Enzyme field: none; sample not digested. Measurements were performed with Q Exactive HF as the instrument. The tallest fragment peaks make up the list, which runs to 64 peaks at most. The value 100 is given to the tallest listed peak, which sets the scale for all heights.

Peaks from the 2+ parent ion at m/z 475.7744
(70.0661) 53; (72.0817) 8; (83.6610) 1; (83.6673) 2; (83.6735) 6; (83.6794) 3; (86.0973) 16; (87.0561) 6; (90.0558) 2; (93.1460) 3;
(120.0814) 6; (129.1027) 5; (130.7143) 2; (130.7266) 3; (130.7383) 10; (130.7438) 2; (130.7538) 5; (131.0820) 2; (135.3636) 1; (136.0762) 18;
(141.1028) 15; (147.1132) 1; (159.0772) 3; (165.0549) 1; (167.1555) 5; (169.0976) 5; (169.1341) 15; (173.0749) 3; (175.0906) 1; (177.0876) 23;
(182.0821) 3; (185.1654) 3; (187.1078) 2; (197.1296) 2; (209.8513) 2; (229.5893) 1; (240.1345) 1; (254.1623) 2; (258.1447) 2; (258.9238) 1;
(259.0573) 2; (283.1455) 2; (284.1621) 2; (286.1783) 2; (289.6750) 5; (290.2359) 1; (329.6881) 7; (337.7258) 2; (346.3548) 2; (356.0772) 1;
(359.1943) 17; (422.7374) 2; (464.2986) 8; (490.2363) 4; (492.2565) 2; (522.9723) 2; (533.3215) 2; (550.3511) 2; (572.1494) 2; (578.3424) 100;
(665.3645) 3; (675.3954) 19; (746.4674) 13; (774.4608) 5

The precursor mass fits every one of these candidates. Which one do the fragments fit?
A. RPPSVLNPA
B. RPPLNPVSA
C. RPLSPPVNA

B; RPPLNPVSA.

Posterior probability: 0.99
Fragment annotation: 70.0661 [Imm-P], 72.0817 [Imm-V], 86.0973 [Imm-L/I], 87.0561 [Imm-N], 90.0558 [y1], 159.0772 [y2-H2O], 169.0976 [internal VS-H2O], 169.1341 [internal PV-CO], 177.0876 [y2], 187.1078 [internal VS], 197.1296 [internal PV], 254.1623 [b2], 258.1447 [y3-H2O], 284.1621 [internal PVS], 289.6750 [b5^2+], 329.6881 [b6-NH3^2+], 422.7374 [b8-NH3^2+], 464.2986 [b4], 550.3511 [a5], 578.3424 [b5], 675.3954 [b6], 746.4674 [a7], 774.4608 [b7]